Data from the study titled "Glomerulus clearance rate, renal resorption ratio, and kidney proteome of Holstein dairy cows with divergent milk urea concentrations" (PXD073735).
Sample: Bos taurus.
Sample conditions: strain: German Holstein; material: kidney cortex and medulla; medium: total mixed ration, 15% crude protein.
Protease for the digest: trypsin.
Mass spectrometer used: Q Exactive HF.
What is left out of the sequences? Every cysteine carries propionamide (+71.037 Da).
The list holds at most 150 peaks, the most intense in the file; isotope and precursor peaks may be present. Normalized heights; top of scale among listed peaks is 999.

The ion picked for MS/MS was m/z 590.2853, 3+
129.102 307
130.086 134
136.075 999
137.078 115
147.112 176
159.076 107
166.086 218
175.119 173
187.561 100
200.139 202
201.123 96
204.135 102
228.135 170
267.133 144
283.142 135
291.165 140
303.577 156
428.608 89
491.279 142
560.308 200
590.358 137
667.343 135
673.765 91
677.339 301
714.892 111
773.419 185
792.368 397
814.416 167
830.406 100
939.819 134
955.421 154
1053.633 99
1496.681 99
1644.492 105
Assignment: DKYFLFYDGETVSGK (prob. 0.99)
Intensity explained: 55%; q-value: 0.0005; Species: Bos taurus; Residues the ladder does not order: D1-L5, G9-E10, T11-V12
Identified fragments: {"136.075": "imm Y", "792.368": "y8", "129.102": "y1-H2O", "677.339": "y7", "147.112": "y1", "814.416": "b6", "955.421": "y9", "491.279": "y5", "291.165": "y3", "667.343": "b5", "130.086": "y1-NH3", "137.078": "imm Y isotope", "204.135": "y2", "201.123": "internal-TV"}